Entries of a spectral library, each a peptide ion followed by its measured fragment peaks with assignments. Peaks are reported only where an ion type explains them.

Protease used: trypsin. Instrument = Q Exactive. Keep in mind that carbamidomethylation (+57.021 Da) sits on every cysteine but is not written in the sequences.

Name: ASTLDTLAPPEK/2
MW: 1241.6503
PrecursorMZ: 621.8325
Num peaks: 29
102.056 15 E immonium
129.102 79 y1-H2O
131.082 26 a2
141.066 15 b2-H2O
141.102 23 internal-AP-CO
147.113 59 y1
159.076 26 b2
169.098 25 internal-AP
171.076 14 internal-ST-H2O
187.144 112 internal-TL-CO
189.087 23 internal-ST
197.129 22 internal-TL-H2O
215.139 69 internal-TL
217.082 17 internal-DT
227.102 19 internal-PE
242.114 145 b3-H2O
258.145 54 y2-H2O
260.125 20 b3
312.156 38 internal-TLD-H2O
324.158 30 internal-PPE
330.165 47 internal-TLD
355.196 23 b4-H2O
373.208 169 b4
395.191 16 internal-APPE
452.252 72 y4-H2O
470.262 999 y4
541.297 74 y5
755.429 46 y7
870.460 175 b9
Confidence: confident, 99%

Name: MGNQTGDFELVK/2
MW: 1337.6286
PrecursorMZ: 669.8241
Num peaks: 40
101.070 180 Q immonium
102.056 90 E immonium
104.053 999 M immonium
120.082 452 F immonium
129.103 364 y1-H2O
130.087 450 y1-NH3
147.113 693 y1
172.072 150 internal-GN
185.165 75 internal-LV-CO
189.070 338 b2
213.160 32 internal-LV
215.139 32 internal-EL-CO
225.123 30 internal-EL-H2O
228.172 63 y2-H2O
235.109 176 internal-DF-CO
243.109 120 internal-NQ
243.135 83 internal-EL
246.182 408 y2
263.103 74 internal-DF
274.103 158 internal-TGD
277.120 343 internal-FE
286.086 68 b3-NH3
300.131 82 internal-GNQ
303.112 319 b3
359.266 338 y3
390.204 189 internal-FEL
392.146 97 internal-DFE
401.177 33 internal-GNQT
414.145 31 b4-NH3
421.173 97 internal-TGDF
449.168 243 internal-GDFE
470.298 39 y4-H2O
488.308 136 y4
635.382 298 y5
750.399 85 y6
807.428 504 y7
890.464 30 y8-H2O
908.476 465 y8
1018.530 114 y9-H2O
1019.511 216 y9-NH3
Confidence: confident, 99%